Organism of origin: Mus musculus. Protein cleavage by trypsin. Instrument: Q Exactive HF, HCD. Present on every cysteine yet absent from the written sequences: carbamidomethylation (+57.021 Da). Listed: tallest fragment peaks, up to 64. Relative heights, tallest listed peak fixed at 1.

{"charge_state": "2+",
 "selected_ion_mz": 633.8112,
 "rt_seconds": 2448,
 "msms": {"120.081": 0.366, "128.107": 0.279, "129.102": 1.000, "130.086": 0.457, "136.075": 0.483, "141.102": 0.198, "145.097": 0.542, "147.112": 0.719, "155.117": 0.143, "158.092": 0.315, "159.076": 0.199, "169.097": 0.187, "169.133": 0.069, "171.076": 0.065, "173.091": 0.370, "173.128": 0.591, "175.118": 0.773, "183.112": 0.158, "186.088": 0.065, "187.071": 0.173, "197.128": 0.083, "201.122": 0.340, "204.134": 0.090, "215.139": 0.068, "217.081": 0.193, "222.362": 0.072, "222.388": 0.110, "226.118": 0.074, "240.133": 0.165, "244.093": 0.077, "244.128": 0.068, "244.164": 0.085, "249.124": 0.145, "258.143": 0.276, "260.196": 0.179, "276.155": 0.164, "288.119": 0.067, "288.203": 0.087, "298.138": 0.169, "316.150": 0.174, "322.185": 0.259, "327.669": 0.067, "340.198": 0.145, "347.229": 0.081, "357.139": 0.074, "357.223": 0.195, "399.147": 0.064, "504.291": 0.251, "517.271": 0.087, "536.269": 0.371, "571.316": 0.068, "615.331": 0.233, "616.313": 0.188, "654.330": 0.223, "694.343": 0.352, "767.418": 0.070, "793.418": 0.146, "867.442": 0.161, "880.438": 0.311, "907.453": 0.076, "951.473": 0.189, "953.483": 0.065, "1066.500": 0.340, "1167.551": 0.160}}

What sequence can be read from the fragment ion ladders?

The precursor is at m/z 633.8112, its charge is 2+, and its neutral mass is 1265.608 Da.

y series, reading in from the C-terminus, initial value water plus a proton (19.018):
y1 147.112: +128.094 = K
y2 260.196: +113.084 = L/I
y3 347.229: +87.033 = S
y 694.343: +347.114 = a gap, left open
y 793.418: +99.075 = V
y 880.438: +87.020 = S
y 951.473: +71.035 = A
y 1066.500: +115.027 = D
y 1167.551: +101.051 = T
Delta mass, final y ion to intact peptide (MH+): 99.06 = V

Series: b; read from: N-terminus; start: a proton (1.007):
b2 201.122: +200.115 = a gap that may be L/I + S, or T + V (this step gives no order)
b3 316.150: +115.028 = D

Putting the steps together: VTDASV[347.114 Da]SLK. This is not a full sequence. Mass does not tell L from I, so L stands for either.

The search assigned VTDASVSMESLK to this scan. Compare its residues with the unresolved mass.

347.114 = SME (calculated 347.115)
Peptide mass: 1265.617 Da (calculated).

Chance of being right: 99%
Assignments: 147.112 y_1, 260.196 y_2, 347.229 y_3, 694.343 y_6, 793.418 y_7, 880.438 y_8, 951.473 y_9, 1066.500 y_10, 1167.551 y_11, 201.122 b_2, 316.150 b_3, 129.102 y_1-H2O, 130.086 y_1-NH3, 183.112 b_2-H2O, 298.138 b_3-H2O, 173.128 a_2, 240.133 int ASV-H2O, 258.143 int ASV, 288.119 int TDA